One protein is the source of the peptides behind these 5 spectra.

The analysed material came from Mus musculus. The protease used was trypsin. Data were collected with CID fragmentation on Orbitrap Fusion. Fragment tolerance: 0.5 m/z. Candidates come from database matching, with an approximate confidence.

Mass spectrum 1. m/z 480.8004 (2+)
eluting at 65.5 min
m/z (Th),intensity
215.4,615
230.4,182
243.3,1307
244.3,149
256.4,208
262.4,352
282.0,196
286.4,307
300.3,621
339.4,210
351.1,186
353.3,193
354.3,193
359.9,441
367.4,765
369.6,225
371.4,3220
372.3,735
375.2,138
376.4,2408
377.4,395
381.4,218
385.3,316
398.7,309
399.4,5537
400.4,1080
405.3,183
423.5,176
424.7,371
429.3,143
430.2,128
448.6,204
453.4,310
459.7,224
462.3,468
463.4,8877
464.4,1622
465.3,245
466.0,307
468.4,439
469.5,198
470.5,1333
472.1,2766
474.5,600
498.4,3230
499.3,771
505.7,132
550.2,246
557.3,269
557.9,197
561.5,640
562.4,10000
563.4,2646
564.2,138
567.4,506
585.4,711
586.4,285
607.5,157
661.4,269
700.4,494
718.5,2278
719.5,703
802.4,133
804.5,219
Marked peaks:
562.4: y3
463.4: y2
399.4: b4
498.4: b5
472.1: parent-H2O^2
563.4: y3 13C
376.4: y1
718.5: y5
464.4: y2 13C
243.3: b2
400.4: b4 13C
499.3: b5 13C
585.4: b6
719.5: y5 13C
300.3: b3
567.4: b6-H2O
359.9: y5^2
377.4: y1 13C
586.4: b6 13C
381.4: b4-H2O
Suggested sequence: LEGVVSK[TMT6plex]
Certainty: confident

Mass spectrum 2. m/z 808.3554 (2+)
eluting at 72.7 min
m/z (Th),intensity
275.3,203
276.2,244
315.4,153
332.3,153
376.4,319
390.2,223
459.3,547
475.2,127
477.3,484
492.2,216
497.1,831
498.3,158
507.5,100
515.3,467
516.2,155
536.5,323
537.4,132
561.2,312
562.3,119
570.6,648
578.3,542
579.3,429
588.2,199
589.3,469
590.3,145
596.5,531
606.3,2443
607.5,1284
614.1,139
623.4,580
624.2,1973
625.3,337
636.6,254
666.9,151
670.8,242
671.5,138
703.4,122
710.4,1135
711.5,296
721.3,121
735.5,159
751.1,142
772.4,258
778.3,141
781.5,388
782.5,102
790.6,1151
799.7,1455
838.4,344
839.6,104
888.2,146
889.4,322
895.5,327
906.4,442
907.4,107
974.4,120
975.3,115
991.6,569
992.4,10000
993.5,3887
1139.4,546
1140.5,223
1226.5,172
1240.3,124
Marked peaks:
992.4: y8
993.5: y8 13C
606.3: b5-H2O or y3-NH3
624.2: b5
799.7: parent-H2O^2
710.4: y4
497.1: y8^2
623.4: y3
459.3: b4-H2O
477.3: b4
906.4: b9
781.5: y5
838.4: y6
625.3: b5 13C
895.5: y7
536.5: y2
889.4: b9-NH3
376.4: y1
711.5: y4 13C
276.2: b2
670.8: y11^2
390.2: b3
537.4: y2 13C
721.3: b6
907.4: b9 13C
839.6: y6 13C
782.5: y5 13C
Suggested sequence: DC[Carbamidomethyl]NSFPGGASSC[Carbamidomethyl]K[TMT6plex]
Certainty: confident

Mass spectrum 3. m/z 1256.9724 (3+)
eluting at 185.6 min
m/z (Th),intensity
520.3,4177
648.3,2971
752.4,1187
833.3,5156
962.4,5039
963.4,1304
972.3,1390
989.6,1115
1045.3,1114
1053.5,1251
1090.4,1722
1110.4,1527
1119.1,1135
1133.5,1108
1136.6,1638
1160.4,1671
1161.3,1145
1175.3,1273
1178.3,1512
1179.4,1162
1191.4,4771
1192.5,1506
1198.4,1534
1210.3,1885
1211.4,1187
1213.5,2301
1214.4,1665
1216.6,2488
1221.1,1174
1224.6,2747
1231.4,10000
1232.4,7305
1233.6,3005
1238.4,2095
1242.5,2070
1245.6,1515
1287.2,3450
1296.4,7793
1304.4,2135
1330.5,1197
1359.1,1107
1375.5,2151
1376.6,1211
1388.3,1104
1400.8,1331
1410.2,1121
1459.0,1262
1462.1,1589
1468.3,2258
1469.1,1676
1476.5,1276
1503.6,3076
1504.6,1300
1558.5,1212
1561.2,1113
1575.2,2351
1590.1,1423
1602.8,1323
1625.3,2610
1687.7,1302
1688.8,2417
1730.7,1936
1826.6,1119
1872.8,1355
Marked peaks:
1231.4: b12-H2O
1296.4: y23^2
1232.4: b12-H2O 13C
833.3: y7
962.4: y8
1191.4: y10
520.3: y3
1287.2: y23-H2O^2
1503.6: y13
648.3: y5
1625.3: b31^2
1575.2: y28^2
1375.5: y12
1304.4: y11
1730.7: y15
1090.4: y9
1160.4: b11-H2O
1178.3: b11
1192.5: y10 13C
1590.1: b30^2
972.3: y17^2
1602.8: y14
963.4: y8 13C
1504.6: y13 13C
1053.5: y18^2
1376.6: y12 13C
752.4: y13^2
1179.4: b11 13C
1161.3: b11-H2O 13C
1410.2: y25^2
1826.6: b17
1561.2: b29^2
1133.5: b21^2
Suggested sequence: TEGFSVTLDDLAPDTTYLVQVQALTQEGQGAGSK[TMT6plex]
Certainty: confident

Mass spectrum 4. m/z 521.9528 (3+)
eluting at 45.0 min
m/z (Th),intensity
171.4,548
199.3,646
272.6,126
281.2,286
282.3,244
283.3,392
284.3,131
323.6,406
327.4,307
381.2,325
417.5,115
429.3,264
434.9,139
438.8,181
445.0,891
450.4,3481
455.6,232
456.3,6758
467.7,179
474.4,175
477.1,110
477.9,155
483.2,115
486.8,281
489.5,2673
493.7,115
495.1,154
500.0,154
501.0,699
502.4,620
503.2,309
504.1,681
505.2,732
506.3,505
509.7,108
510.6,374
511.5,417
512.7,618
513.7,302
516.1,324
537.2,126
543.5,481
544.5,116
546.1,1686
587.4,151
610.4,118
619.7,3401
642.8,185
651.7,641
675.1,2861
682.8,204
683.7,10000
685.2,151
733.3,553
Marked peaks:
683.7: y9^2
456.3: y9^3 or b4-H2O
619.7: y8^2
546.1: y7^2
445.0: y5^2
199.3: b2
502.4: y6^2
327.4: b3
281.2: b5^2
Suggested sequence: VVQM[Oxidation]SNEDIK[TMT6plex]R
Certainty: fairly confident

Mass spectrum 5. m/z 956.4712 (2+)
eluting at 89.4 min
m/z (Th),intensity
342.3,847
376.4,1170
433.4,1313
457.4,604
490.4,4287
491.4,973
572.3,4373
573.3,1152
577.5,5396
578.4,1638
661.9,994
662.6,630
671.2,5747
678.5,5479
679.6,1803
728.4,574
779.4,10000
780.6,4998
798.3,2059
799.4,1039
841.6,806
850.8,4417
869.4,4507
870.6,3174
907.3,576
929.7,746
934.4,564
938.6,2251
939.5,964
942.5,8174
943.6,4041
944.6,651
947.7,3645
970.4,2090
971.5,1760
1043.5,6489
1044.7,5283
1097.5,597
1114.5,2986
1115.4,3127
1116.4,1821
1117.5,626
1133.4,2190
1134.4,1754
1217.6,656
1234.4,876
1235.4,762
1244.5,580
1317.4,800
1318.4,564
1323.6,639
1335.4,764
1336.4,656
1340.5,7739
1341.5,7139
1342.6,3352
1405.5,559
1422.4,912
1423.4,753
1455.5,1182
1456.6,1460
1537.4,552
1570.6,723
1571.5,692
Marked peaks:
779.4: y6
942.5: y7
1340.5: y11
1341.5: y11 13C
1043.5: y8
671.2: y11^2
678.5: y5
577.5: y4
869.4: b8
850.8: y14^2
572.3: b5
490.4: y3
943.6: y7 13C
947.7: parent-H2O^2
870.6: b8 13C
1115.4: b10-H2O
1114.5: y9
1133.4: b10
970.4: b9
798.3: b7
1116.4: b10-H2O 13C
679.6: y5 13C
1134.4: b10 13C
578.4: y4 13C
433.4: y2
1455.5: y12
376.4: y1
573.3: b5 13C
799.4: b7 13C
661.9: y11-H2O^2
491.4: y3 13C
1422.4: b13
1234.4: b11
342.3: b3
1317.4: b12-H2O
1335.4: b12
1235.4: b11 13C
1423.4: b13 13C
1570.6: y13
1571.5: y13 13C
1336.4: b12 13C
1217.6: b11-NH3
1323.6: y11-NH3
457.4: b4
1097.5: y9-NH3
728.4: y12^2
1318.4: b12-H2O 13C
Suggested sequence: VLEDDPEATYTTSGGK[TMT6plex]
Certainty: confident

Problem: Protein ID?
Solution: Ephrin type-A receptor 2 (Epha2, Q03145).

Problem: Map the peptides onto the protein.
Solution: DCNSFPGGASSCK (103-115), TEGFSVTLDDLAPDTTYLVQVQALTQEGQGAGSK (488-521), LEGVVSK (679-685), VLEDDPEATYTTSGGK (764-779), VVQMSNEDIKR (937-947).

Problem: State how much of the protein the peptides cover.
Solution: 8% of the protein: 81 of 977 residues.